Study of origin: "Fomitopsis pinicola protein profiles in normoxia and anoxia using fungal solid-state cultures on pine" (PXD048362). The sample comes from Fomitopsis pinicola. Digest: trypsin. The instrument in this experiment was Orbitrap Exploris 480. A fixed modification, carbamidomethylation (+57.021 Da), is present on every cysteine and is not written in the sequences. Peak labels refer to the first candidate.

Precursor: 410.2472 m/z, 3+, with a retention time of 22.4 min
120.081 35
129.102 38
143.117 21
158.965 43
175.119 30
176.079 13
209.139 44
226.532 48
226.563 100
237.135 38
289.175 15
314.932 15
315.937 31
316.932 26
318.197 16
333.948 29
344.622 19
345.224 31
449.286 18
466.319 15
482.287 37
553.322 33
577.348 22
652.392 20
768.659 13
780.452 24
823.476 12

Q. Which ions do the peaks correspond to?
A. 175.119 y1, 345.224 y3, 482.287 y4, 553.322 y5, 652.392 y6, 780.452 y7, 237.135 b2, 449.286 b4, 577.348 b5, 289.175 b5(2+), 318.197 b3-H2O, 209.139 a2

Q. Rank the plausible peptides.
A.
1. HVVLQVAHGIR (99%)

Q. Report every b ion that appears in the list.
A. b2, b4 and b5.